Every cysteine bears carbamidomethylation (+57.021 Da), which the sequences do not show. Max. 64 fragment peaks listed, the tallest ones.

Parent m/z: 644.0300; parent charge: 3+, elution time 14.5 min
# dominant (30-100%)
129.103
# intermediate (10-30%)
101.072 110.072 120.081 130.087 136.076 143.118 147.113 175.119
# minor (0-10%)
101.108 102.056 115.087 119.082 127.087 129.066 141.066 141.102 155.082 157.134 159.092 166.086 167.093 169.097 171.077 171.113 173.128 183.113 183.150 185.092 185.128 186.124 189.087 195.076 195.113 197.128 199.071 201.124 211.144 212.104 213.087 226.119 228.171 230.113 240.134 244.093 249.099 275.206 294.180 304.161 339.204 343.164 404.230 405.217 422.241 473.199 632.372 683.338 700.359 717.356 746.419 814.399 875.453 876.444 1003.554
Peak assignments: [(147.113, "y1 +K"), (294.180, "y2 +F"), (422.241, "y3 +Q"), (632.372, "y5 +PL"), (746.419, "y6 +N"), (875.453, "y7 +E"), (1003.554, "y8 +K"), (228.171, "b2 +KV"), (700.359, "b6"), (129.103, "y1-H2O"), (130.087, "y1-NH3"), (404.230, "y3-H2O"), (405.217, "y3-NH3"), (211.144, "b2-NH3"), (683.338, "b6-NH3"), (101.108, "a1"), (339.204, "internal PLQ"), (473.199, "internal TQQD"), (101.072, "imm Q"), (102.056, "imm E"), (120.081, "imm F")]
Peptide call: KVTQQDVKKENPLQFK (99%)
Chemical formula: C86H144N24O26 | Precursor error: -0.1 ppm | Matched intensity: 55% | Cleavages seen: 9 of 15 | Protein match: Radixin (RDX, P35241) | Order not shown by the fragments: K1-V2, T3-D6, V7-K8, P12-L13

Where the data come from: The sample under study is from Homo sapiens. Sample details: strain: HUVEC (primary human umbilical vein endothelial cells); material: endothelial cells; extract: cytoplasmic protein fraction; treatment: untreated control; method: Q Exactive, data-dependent acquisition, label-free. Digestion enzyme: trypsin. Tandem mass spectra were obtained by HCD.